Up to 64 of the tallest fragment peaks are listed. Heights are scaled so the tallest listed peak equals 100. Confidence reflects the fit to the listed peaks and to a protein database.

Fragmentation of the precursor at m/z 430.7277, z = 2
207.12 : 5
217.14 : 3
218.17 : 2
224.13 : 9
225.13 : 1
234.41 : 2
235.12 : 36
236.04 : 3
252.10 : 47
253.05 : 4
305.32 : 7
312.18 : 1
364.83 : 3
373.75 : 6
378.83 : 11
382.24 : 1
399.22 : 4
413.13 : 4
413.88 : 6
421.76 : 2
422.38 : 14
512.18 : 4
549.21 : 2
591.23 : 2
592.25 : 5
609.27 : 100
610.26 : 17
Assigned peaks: y3 +SHR at 399.22, y4 +L at 512.18, y5 +P at 609.27, y5++ at 305.32, y6++ +H at 373.75, b2 +NH at 252.10, b5 +PLS at 549.21, y5-NH3 at 592.25, b2-NH3 at 235.12, a2 at 224.13, precursor-NH3++ at 422.38, y5 iso1 at 610.26
Assignment: NHPLSHR 0.99
Molecular formula: C36H57N15O10
Calculated mass: 859.4413 Da
Error: -0.5 ppm
From protein: Fructosamine deglycase FrlB (frlB, O32157)
Position in protein: 314-320
Protein's organism: Bacillus subtilis
Order taken from the database: H6-R7

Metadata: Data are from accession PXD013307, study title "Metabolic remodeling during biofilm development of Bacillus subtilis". The biological source of the sample is Bacillus subtilis subsp. subtilis NCIB 3610 = ATCC 6051 = DSM 10. Cell pellets lysed in 6 M guanidine HCl with heating, methanol precipitation, reduction/alkylation (TCEP/CAA) in urea, overnight trypsin digestion, Strata-X desalting; peptides analysed by nanoLC-MS/MS on Orbitrap instruments. Sample details: strain: NCIB 3610; material: pellicle biofilm cells; time: 28 h. Enzyme used for proteolysis: trypsin. Note that fragmentation was by HCD. Fragment masses are of low resolution, good to about 0.5 m/z.